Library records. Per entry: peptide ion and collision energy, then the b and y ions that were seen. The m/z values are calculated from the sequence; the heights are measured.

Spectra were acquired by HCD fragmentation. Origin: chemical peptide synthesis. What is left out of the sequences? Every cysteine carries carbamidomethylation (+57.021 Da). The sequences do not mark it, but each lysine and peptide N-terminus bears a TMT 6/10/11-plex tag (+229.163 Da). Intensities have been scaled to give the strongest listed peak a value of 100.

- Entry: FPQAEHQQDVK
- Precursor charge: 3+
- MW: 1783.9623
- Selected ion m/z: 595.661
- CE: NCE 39
mz,RelativeIntensity,assignment
376.276,70.02,y1
377.239,58.98,b1
470.248,47.00,b6++
474.291,3.00,b2
475.344,74.02,y2
492.277,20.00,y6++
534.277,33.01,b7++
590.371,40.99,y3
592.317,4.00,y8++
598.307,8.00,b8++
602.350,35.01,b3
655.820,18.01,b9++
673.387,39.99,b4
704.873,25.00,y10++
718.430,58.01,y4
802.430,100.00,b5
846.488,26.00,y5
939.489,15.00,b6
983.547,6.00,y6
1112.590,1.00,y7
1183.627,1.00,y8

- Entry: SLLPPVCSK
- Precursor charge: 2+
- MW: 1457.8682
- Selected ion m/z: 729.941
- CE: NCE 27
mz,RelativeIntensity,assignment
317.202,7.00,b1
376.276,3.00,y1
430.286,23.00,b2
458.760,28.00,y6++
463.308,3.00,y2
543.370,100.00,b3
623.338,4.00,y3
640.423,3.00,b4
819.460,7.00,y5
836.544,2.00,b6
916.512,74.02,y6
1029.596,6.00,y7
1142.681,2.00,y8

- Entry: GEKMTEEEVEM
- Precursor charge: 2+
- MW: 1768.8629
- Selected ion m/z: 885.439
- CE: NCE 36
mz,RelativeIntensity,assignment
150.058,4.00,y1
279.101,2.00,y2
287.192,2.00,b1
416.234,5.00,b2
503.294,7.00,b5++
567.815,20.00,b6++
632.336,42.99,b7++
696.858,100.00,b8++
746.392,21.00,b9++
773.492,2.00,b3
810.913,15.00,b10++
904.533,1.00,b4
1134.623,1.00,b6
1263.666,2.00,b7
1392.708,2.00,b8